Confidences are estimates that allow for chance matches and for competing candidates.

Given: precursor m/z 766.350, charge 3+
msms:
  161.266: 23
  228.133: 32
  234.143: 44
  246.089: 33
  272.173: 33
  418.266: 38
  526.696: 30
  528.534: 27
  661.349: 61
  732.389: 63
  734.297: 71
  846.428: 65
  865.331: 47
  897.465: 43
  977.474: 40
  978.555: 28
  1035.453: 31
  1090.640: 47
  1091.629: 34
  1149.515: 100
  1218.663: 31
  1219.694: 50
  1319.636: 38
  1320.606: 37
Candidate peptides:
- ISQMC(+57.02)NMLGLGDMNADQLASK (prob. 99%)
Mods: carbamidomethylation on C5; Calculated mass: 2296.0320 Da; Matched intensity: 63%; Cleavages seen: 11 of 20; Order not shown by the fragments: I1-N6, G11-D12, D16-Q17, L18-A19, S20-K21
Interpreted peaks:
| m/z | ion |
|---|---|
| 1149.515 | y11 |
| 734.297 | b6 |
| 846.428 | y8 |
| 732.389 | y7 |
| 661.349 | y6 |
| 865.331 | b7 |
| 234.143 | y2 |
| 977.474 | y9 |
| 418.266 | y4 |
| 1319.636 | y13 |
| 246.089 | internal-NM |
| 228.133 | internal-GLG |
| 1035.453 | b9 |

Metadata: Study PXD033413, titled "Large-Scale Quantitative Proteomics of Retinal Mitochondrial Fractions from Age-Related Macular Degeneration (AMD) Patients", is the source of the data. Sample species: Homo sapiens. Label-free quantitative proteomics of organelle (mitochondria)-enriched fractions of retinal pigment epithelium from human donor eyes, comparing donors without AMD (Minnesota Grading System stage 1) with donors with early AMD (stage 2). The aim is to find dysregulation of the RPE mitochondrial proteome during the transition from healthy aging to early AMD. Experimental condition: material: retinal pigment epithelium, organelle-enriched fraction; clinical group: no AMD (Minnesota Grading System stage 1). Proteins were proteolysed with trypsin. Measured on Orbitrap Fusion Lumos.